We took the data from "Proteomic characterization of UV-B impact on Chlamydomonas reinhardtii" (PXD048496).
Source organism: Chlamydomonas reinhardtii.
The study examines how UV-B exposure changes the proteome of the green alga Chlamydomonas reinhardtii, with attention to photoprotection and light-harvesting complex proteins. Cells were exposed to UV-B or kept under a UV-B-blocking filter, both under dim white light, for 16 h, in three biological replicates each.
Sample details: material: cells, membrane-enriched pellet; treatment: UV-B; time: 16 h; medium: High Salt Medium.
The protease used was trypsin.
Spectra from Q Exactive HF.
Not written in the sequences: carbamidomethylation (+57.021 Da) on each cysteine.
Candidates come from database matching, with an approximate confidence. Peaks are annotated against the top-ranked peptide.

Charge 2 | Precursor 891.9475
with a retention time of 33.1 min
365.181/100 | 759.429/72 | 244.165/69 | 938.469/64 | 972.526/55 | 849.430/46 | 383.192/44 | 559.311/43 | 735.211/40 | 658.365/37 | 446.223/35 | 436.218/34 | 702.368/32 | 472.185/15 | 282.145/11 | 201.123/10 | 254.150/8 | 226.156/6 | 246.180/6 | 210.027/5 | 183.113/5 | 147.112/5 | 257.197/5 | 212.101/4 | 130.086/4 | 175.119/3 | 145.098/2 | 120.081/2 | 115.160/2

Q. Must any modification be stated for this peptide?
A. Yes. Modification(s): cyclisation to pyroglutamate on the N-terminus.

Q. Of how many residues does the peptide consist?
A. 17 amino acid residues.

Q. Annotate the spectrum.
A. y1 147.112, y2 244.165, y4 446.223, y5 559.311, y7 759.429, y9 972.526, b3 282.145, b4 383.192, y1-NH3 130.086, y2-H2O 226.156, b4-H2O 365.181, b5-H2O 436.218, a3 254.150, int(VT-H2O) 183.113, int(VT) 201.123

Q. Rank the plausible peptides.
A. [Gln->pyro-Glu]-QAVTANNENVTVLSDPK
Certainty: 99%

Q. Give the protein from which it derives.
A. Mitochondrial cardiolipin hydrolase (CHLREDRAFT_190403, A8IW99), residues 190 to 206.

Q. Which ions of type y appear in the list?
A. y1, y2, y4, y5, y7 and y9.

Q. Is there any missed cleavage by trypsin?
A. No, none.

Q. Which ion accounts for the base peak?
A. m/z 365.181 is labelled b4-H2O, which refers to the first 4 residues (QAVT), charge 1+ after loss of water.